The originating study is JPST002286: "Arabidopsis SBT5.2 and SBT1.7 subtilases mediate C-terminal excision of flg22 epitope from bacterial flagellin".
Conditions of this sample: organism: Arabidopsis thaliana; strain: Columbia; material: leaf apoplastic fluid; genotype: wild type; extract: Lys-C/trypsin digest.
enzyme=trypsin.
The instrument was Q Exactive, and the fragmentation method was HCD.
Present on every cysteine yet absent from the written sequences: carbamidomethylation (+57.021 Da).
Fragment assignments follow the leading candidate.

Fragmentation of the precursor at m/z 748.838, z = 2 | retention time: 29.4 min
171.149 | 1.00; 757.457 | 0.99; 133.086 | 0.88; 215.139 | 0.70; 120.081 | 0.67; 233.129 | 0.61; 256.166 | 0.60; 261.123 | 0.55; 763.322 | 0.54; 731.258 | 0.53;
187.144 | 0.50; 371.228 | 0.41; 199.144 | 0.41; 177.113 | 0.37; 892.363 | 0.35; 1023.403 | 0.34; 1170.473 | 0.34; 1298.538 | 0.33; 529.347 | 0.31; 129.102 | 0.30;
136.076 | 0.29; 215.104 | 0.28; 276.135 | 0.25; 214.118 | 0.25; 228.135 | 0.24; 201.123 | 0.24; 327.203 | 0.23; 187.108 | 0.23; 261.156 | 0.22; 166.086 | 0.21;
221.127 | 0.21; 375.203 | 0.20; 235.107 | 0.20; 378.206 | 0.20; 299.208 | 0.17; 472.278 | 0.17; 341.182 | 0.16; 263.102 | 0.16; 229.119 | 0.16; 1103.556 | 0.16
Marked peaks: 261.156 -> y_2 +NK, 763.322 -> y_8, 892.363 -> y_9 +E, 1023.403 -> y_10 +M, 1170.473 -> y_11 +F, 1298.538 -> y_13 +GA, 199.144 -> b_2 +VV, 256.166 -> b_3 +G, 327.203 -> b_4 +A, 129.102 -> y_1-H2O, 171.149 -> a_2, 299.208 -> a_4, 228.135 -> internal-VGA, 276.135 -> internal-GAF, 375.203 -> internal-VGAF, 120.081 -> immonium F
ID: VVGAFMEGGSGDENK (confidence 0.99)
Molecular formula: C62H97N17O24S | Monoisotopic mass: 1495.6613 Da | Bonds covered: 7 of 14 | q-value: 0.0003 | Residues whose order the peaks leave open: G8-E13, N14-K15